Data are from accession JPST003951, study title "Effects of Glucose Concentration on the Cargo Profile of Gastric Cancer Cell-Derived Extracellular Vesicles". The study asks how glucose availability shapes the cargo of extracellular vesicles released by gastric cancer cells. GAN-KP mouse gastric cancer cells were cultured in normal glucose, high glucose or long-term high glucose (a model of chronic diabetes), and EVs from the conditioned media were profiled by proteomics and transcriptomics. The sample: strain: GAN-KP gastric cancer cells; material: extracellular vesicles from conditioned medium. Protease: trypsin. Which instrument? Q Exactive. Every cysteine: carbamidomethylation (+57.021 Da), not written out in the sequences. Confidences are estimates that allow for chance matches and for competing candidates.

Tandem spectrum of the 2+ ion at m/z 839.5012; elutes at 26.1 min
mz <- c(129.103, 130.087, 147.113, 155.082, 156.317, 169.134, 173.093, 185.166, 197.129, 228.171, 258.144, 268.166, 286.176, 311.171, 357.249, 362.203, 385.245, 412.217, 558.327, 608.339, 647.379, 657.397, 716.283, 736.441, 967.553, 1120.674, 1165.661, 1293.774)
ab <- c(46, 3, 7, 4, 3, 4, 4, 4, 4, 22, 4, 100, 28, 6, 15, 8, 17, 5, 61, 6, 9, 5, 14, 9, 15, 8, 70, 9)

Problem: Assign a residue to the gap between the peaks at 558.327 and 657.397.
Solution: They sit 99.070 apart, and that matches valine (V) (residue mass 99.068).

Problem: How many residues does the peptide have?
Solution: It contains 16 residues.

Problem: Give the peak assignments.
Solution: 147.11: y1, 362.20: y3, 558.33: y5, 657.40: y6, 967.55: y9, 1165.66: y11, 1293.77: y12, 647.38: y12++, 173.09: b2, 286.18: b3, 385.25: b4, 1120.67: b11, 129.10: y1-H2O, 130.09: y1-NH3, 258.14: y2-NH3, 155.08: b2-H2O, 268.17: b3-H2O, 357.25: a4, 169.13: internal PV-CO, 197.13: internal PV, 228.17: internal VK, 311.17: internal PVN, 412.22: internal TPVN, 608.34: internal PTPVNV

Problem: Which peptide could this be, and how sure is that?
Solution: ATLVKPTPVNVPVSQK, probability 99%